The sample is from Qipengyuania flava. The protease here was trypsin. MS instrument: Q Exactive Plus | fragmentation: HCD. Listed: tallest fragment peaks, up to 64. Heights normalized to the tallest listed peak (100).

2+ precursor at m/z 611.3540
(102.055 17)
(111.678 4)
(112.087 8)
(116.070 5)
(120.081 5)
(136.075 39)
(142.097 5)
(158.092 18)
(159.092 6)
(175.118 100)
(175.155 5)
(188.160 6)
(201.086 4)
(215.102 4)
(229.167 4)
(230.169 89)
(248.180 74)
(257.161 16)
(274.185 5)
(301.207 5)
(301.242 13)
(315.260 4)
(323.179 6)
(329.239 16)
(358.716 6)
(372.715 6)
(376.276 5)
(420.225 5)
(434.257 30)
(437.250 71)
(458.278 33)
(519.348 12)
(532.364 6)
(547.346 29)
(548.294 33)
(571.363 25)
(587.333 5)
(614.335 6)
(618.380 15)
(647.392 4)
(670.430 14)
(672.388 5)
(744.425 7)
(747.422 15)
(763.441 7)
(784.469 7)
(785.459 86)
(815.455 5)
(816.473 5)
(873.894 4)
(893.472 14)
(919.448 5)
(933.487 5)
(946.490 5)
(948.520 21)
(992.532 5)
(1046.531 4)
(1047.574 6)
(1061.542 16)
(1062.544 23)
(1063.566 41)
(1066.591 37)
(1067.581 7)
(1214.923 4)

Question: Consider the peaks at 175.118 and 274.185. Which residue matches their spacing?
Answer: The residue mass of valine (V) is 99.068, which matches the gap of 99.067.

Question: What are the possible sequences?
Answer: [TMT6plex]-VELVDYVR, high, 99%

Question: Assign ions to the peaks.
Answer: 102.055 = immonium E, 112.087 = immonium R-NH3, 136.075 = immonium Y, 158.092 = y1-NH3, 175.118 = y1, 215.102 = int VD, 230.169 = tag ion, 257.161 = y2-NH3, 274.185 = y2, 301.242 = a1, 329.239 = b1, 420.225 = y3-NH3, 437.250 = y3, 458.278 = b2, 571.363 = b3, 670.430 = b4, 785.459 = b5, 893.472 = y7, 948.520 = b6, 1047.574 = b7

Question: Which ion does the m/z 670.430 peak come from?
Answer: m/z 670.430, ion b4, the first 4 residues (VELV), charge 1+.